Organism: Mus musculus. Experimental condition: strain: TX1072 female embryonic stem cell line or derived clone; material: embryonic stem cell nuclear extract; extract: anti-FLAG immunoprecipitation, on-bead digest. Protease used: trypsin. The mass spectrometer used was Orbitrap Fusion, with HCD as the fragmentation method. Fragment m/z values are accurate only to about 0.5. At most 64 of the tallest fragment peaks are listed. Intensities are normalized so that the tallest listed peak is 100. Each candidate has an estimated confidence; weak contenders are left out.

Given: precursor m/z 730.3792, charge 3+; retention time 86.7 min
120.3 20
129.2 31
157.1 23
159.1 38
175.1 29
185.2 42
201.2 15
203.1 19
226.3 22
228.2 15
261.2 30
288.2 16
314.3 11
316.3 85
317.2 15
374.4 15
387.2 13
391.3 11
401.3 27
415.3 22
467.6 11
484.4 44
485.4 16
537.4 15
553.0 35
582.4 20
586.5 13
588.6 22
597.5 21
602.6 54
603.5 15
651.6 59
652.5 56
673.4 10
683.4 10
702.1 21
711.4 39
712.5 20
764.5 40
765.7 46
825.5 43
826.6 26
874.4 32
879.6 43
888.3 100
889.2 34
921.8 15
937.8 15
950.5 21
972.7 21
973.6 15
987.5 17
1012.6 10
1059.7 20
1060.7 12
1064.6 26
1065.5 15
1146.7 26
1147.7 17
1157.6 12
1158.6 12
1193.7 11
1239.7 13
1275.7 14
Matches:
1. SDLVPKENLENWLNYLNK (prob. 99%)
Elemental formula: C99H153N25O31; Precursor error: -0.3 ppm; Intensity explained: 41%; Bond coverage: 11 of 17; From protein: Guanine nucleotide-binding protein-like 3 (Gnl3, Q8CI11); Species: Mus musculus; Precursor neutral mass: 2188.116 Da
Fragment matches: y14++ 888.3; b3 316.3; y5 651.6; b2-H2O 185.2; y6 764.5; imm(W) 159.1; y1-H2O 129.2; y2 261.2; a2 175.1; y8 1064.6; b4 415.3; y9++ 597.5; y7 950.5; b2 203.1; a3 288.2; y15++ 937.8; y8 13C 1065.5; y3 374.4; y4 537.4; b11 1239.7; a4 387.2; y9 1193.7